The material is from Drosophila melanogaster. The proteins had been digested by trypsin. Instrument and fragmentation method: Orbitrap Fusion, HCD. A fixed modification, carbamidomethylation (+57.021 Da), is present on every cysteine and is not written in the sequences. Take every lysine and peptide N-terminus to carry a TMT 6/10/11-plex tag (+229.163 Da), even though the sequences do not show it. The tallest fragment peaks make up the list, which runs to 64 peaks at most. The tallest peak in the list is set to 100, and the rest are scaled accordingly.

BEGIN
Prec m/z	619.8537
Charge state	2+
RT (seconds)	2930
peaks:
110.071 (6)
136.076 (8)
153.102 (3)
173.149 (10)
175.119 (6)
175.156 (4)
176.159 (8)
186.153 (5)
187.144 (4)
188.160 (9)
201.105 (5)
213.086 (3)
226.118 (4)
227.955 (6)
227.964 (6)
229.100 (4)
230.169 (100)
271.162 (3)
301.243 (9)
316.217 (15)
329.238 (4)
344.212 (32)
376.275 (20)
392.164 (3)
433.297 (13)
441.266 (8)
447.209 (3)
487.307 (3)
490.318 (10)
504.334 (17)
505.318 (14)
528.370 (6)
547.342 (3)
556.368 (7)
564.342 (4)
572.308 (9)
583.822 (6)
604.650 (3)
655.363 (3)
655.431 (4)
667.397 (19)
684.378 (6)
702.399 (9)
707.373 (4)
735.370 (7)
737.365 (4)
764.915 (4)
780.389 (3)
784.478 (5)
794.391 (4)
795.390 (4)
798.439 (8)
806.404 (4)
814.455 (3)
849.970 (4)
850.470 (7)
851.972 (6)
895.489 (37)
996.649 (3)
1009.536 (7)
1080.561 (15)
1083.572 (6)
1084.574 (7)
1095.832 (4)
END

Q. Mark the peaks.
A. immonium Y (136.076), whole tag (230.169), a1 (316.217), b1 (344.212), y1 (376.275), int(PMY) (392.164), y2 (433.297), b2 (441.266), y3-NH3 (487.307), y3 (504.334), b3 (572.308), y4 (667.397), a4 (707.373), b4 (735.370), y5 (798.439), b5 (806.404), y6 (895.489)

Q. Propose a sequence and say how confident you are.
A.
  NPMYAGK (prob. 0.99)